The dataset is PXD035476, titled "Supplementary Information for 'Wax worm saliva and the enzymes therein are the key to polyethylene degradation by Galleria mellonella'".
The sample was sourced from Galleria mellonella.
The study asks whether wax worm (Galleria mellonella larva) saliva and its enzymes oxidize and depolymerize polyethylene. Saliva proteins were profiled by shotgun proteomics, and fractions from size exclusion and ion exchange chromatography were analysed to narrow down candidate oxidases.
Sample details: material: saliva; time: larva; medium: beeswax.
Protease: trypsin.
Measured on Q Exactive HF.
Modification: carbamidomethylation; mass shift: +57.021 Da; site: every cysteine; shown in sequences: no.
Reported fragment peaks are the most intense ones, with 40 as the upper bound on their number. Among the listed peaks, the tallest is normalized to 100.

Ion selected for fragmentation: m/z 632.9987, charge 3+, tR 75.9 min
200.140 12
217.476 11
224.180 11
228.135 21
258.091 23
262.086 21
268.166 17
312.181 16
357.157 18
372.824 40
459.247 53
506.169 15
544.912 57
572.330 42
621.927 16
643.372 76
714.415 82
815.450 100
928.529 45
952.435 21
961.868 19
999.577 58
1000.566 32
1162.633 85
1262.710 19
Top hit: INGGM(+15.99)FVYALTAAIFHR (prob. 0.99)
Modified residues: oxidation on M5
Formula: C88H133N23O22S
Error: +1.4 ppm
Matched intensity: 69%
Bonds covered: 10 of 16
Order not fixed by the main ion series: I1-N2, G3-V7, H16-R17
Peak identities:
y2 312.181
y3 459.247
y4 572.330
y5 643.372
y6 714.415
y7 815.450
y8 928.529
y9 999.577
y10 1162.633
b2 228.135
b9-NH3 952.435
a2 200.140
GGM(+15.99) internal 262.086